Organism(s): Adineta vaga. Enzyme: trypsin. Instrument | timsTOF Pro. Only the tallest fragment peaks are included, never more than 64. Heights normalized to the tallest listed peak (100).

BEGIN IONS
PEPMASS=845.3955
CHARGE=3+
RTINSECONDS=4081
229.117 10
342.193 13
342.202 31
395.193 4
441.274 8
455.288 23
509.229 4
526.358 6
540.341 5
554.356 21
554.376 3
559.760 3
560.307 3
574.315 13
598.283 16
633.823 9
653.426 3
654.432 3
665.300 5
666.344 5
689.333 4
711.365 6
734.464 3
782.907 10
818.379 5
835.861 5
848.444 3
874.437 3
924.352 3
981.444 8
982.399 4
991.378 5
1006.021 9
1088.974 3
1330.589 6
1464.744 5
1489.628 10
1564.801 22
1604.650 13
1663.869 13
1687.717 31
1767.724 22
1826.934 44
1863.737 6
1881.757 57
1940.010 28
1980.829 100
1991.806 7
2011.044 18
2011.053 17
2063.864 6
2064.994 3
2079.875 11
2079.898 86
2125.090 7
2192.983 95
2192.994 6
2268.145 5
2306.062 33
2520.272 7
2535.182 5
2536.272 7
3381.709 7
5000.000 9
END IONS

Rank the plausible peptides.
DLILVVNYDC(cam)PNHYEDYVHR
P(correct): 99%

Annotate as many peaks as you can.
b(2): 229.12
b(3): 342.20
b(4): 455.29
a(5): 526.36
b(5): 554.36
y(8)²⁺: 559.76
y(4): 574.32
b(6): 653.43
y(10)²⁺: 665.30
y(5): 689.33
y(6): 818.38
y(7): 981.44
y(15)-NH3²⁺: 982.40
y(11): 1489.63
y(12): 1604.65
y(13): 1767.72
y(14)-H2O: 1863.74
y(14): 1881.76
y(15): 1980.83
y(16): 2079.90
y(17): 2192.98
y(18): 2306.06

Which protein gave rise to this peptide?
RNA helicase (XAT740_LOCUS59535, A0A816GNS5, Adineta ricciae), residues 239 to 258 (shared; other genes: 7).

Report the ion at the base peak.
You are looking at y(15) at m/z 1980.829, which corresponds to the last 15 residues (VNYDCPNHYEDYVHR), charge 1+.

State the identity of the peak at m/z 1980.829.
The peak at m/z 1980.829 comes from y(15), that is, the last 15 residues (VNYDCPNHYEDYVHR), charge 1+.

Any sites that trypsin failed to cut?
Zero missed sites.